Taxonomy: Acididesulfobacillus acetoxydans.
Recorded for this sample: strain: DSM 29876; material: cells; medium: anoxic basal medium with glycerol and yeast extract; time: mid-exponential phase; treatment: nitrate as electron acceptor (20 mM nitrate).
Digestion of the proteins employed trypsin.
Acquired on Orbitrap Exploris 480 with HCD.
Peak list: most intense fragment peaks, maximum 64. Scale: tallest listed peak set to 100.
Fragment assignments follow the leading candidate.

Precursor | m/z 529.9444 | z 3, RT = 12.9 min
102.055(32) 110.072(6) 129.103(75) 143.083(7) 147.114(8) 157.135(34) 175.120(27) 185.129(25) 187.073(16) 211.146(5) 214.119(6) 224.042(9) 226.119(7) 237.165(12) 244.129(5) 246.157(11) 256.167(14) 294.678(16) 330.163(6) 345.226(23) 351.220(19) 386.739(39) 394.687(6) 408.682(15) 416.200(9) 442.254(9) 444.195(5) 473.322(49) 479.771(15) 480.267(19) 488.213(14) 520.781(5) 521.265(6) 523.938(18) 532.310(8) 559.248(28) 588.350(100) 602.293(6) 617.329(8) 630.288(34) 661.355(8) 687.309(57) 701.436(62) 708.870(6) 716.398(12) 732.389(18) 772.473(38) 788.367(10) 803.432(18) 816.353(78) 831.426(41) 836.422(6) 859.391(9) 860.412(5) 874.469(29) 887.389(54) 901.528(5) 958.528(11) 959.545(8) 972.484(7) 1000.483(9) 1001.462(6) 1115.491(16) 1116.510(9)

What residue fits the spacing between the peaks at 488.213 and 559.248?
gap=71.035; residue=alanine (A); residue mass=71.037

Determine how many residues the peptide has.
Residues: 15.

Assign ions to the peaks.
immonium E at 102.055, internal AA at 143.083, y1 at 175.120, internal DA at 187.073, y4++ at 237.165, internal DK at 244.129, y2 at 246.157, y5++ at 294.678, y3 at 345.226, y6++ at 351.220, y7++ at 386.739, b8++ at 408.682, y8-H2O++ at 442.254, b9++ at 444.195, y4 at 473.322, y9++ at 479.771, b4 at 488.213, p-H2O+++ at 523.938, b5 at 559.248, y5 at 588.350, a6 at 602.293, b6 at 630.288, b7 at 687.309, y6 at 701.436, y7 at 772.473, b8 at 816.353, a9 at 859.391, b9 at 887.389, y9 at 958.528, a10 at 972.484, b10 at 1000.483

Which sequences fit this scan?
TRDDAAGEALDKVAR
P(correct): 99%
Likely co-fragmented peptide: ALAAAEANLSK [z=2] - y1 at 147.114, b2 at 185.129, b3 at 256.167, y5 at 532.310, y6 at 661.355, y7 at 732.389, y8 at 803.432, y9 at 874.469